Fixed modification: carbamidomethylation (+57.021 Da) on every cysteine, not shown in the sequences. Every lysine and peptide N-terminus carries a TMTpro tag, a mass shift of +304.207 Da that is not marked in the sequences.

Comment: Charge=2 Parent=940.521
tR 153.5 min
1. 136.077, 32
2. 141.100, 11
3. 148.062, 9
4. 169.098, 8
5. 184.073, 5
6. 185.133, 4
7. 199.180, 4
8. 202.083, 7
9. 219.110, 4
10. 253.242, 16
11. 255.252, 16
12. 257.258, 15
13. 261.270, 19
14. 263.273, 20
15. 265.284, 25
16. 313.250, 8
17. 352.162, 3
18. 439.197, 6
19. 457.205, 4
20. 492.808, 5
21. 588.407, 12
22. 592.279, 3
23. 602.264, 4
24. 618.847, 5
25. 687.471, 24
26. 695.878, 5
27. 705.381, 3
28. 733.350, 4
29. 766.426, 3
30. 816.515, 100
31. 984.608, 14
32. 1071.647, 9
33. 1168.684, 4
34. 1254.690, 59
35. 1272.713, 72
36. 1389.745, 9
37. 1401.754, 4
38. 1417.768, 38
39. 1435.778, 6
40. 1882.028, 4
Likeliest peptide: GLLVEPASNSYLLAE (firm, 99%)
Chemical formula: C79[13C]7H139N17[15N]2O27
Intensity explained: 66%
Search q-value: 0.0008
Taxon: Cricetulus griseus
Neutral mass: 1879.027 Da
Specificity: one end was not made by the enzyme
Order taken from the database: G1-L3, P6-A7, N9-S10, L12-A14
Interpreted peaks:
148.062	y1
588.407	b3
687.471	b4
816.515	b5
984.608	b7
1071.647	b8
1272.713	b10
1435.778	b11
1254.690	b10-H2O
1417.768	b11-H2O
169.098	internal PA
184.073	internal SN-H2O
202.083	internal SN
457.205	internal PASNS
136.077	immonium Y

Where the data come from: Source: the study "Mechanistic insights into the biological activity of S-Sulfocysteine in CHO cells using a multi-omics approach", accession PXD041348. Derived from Cricetulus griseus. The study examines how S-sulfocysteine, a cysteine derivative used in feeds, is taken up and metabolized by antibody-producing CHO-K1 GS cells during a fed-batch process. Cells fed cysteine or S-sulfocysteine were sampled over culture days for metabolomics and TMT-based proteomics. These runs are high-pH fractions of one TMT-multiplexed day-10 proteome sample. Experimental condition: run type: fraction series; strain: CHO-K1 GS; material: cells; extract: tryptic peptides, high pH reversed-phase fraction; fraction: fraction 2. Protein digestion was performed with trypsin. What were the spectra measured on? timsTOF Pro.